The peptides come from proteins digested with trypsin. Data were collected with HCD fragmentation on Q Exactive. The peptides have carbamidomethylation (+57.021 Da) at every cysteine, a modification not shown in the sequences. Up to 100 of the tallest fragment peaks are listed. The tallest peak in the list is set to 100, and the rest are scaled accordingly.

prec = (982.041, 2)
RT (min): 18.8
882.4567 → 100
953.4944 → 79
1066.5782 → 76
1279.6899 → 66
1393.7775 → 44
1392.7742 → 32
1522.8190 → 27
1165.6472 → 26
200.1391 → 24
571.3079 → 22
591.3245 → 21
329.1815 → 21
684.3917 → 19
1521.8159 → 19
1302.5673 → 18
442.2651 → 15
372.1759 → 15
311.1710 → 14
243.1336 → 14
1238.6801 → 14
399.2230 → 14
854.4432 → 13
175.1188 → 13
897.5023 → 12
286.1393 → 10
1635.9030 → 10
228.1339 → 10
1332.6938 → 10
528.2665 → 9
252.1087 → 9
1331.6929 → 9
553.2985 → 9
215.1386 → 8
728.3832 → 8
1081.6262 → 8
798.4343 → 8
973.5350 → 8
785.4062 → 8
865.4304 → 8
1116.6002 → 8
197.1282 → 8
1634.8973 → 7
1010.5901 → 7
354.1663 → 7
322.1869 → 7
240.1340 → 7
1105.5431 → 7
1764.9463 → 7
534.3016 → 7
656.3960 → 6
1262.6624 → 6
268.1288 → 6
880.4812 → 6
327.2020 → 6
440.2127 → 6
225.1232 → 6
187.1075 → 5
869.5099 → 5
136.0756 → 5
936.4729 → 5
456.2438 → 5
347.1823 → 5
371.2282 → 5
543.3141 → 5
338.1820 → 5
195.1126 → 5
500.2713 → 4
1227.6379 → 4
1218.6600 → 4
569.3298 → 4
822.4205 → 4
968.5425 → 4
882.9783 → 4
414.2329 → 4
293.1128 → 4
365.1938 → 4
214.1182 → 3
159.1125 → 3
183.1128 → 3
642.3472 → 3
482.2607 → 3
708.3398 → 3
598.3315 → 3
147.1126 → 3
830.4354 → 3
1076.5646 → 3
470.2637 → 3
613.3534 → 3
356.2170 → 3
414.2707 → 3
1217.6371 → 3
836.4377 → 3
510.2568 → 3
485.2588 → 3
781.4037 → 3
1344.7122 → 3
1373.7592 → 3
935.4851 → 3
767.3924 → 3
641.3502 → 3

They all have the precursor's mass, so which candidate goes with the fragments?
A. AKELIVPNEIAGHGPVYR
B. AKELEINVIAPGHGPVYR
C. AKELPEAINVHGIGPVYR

B, namely AKELEINVIAPGHGPVYR. Looking at matched b and y ions, we get 12 for A, 23 for B and 9 for C.

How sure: 0.99
Fragment annotation: 136.0756 Y immonium, 175.1188 y1, 183.1128 b2-17, 197.1282 internal PV, 200.1391 b2, 214.1182 internal NV, 215.1386 internal EL-28, 225.1232 internal EL-18, 228.1339 internal IN, 243.1336 internal EL, 252.1087 internal GHG, 311.1710 b3-18, 327.2020 internal INV, 329.1815 b3, 338.1820 y2, 354.1663 internal ELE-18, 356.2170 internal LEI, 371.2282 internal KEL, 372.1759 internal ELE, 414.2707 a4, 442.2651 b4, 456.2438 internal EINV, 470.2637 internal LEIN, 485.2588 internal ELEI, 500.2713 internal KELE, 534.3016 y4, 543.3141 a5, 553.2985 b5-18, 571.3079 b5, 591.3245 y5, 656.3960 a6, 684.3917 b6, 728.3832 y6, 781.4037 b7-17, 785.4062 y7, 798.4343 b7, 865.4304 y8-17, 869.5099 a8, 880.4812 b8-17, 882.4567 y8, 897.5023 b8, 936.4729 y9-17, 953.4944 y9, 973.5350 p-17^2+, 1010.5901 b9, 1066.5782 y10, 1081.6262 b10, 1165.6472 y11, 1262.6624 y12-17, 1279.6899 y12, 1392.7742 y13, 1393.7775 y13 M+1, 1521.8159 y14, 1522.8190 y14 M+1, 1634.8973 y15, 1635.9030 y15 M+1